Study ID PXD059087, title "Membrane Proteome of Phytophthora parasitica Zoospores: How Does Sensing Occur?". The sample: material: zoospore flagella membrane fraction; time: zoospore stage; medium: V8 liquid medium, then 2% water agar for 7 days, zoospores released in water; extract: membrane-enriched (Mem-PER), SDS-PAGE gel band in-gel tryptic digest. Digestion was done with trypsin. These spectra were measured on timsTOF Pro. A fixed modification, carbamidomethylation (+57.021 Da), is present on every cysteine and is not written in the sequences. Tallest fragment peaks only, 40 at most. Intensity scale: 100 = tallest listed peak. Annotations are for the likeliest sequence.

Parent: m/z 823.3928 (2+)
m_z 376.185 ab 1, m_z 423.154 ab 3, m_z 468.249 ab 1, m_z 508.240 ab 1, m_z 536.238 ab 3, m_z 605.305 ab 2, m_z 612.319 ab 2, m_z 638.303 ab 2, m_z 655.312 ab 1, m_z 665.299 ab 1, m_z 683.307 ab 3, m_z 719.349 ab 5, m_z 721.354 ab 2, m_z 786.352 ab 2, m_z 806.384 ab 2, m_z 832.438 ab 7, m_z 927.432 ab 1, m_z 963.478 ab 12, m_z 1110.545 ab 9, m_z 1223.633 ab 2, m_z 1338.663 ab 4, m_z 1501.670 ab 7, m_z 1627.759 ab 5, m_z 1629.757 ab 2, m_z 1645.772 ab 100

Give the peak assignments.
423.154  b4
468.249  y4
508.240  a5
536.238  b5
605.305  y5
612.319  y10++
655.312  a6
665.299  b6-H2O
683.307  b6
719.349  y6
832.438  y7
927.432  b8
963.478  y8
1110.545  y9
1223.633  y10
1338.663  y11
1645.772  precursor

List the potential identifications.
GSYDLFMINHYASK (confidence 0.99)